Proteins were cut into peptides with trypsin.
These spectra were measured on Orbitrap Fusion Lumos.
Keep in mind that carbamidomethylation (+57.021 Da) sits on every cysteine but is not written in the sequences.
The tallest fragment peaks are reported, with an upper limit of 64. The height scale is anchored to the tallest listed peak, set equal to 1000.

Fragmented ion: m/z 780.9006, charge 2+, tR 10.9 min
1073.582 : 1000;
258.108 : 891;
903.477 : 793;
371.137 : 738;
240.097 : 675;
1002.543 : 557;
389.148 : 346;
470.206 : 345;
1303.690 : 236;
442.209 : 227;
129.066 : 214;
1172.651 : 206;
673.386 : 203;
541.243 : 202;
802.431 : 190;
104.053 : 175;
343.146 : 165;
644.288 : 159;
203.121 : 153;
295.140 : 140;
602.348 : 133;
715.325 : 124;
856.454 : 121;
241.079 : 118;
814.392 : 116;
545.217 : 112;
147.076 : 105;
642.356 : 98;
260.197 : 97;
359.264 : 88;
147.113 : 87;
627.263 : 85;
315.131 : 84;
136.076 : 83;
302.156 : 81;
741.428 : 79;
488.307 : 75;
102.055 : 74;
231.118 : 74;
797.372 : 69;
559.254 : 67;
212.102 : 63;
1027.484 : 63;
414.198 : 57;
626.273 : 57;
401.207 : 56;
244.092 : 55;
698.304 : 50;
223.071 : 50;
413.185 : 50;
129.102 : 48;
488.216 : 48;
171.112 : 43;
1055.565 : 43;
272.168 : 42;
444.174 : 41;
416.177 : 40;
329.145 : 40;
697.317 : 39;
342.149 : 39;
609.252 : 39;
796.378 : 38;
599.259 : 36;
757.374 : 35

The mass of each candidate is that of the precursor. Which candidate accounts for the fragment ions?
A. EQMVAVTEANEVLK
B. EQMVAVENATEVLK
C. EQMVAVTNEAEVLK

A

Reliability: 0.99
Annotated peaks: 1073.582 is y10+; 258.108 is b2+; 903.477 is y8+; 371.137 is b3-H2O+; 240.097 is b2-H2O+; 1002.543 is y9+; 389.148 is b3+; 470.206 is b4-H2O+; 1303.690 is y12+; 1172.651 is y11+; 673.386 is y6+; 541.243 is b5-H2O+; 802.431 is y7+; 104.053 is immonium M; 203.121 is internal MV-CO; 602.348 is y5+; 241.079 is b2-NH3+; 260.197 is y2+; 359.264 is y3+; 147.113 is y1+; 315.131 is internal EAN; 488.307 is y4+; 102.055 is a1+; 231.118 is internal MV; 559.254 is b5+; 414.198 is internal ANEV; 244.092 is internal NE; 129.102 is y1-H2O+; 488.216 is b4+; 171.112 is internal VA; 1055.565 is y10-H2O+; 444.174 is internal EANE; 416.177 is internal TEAN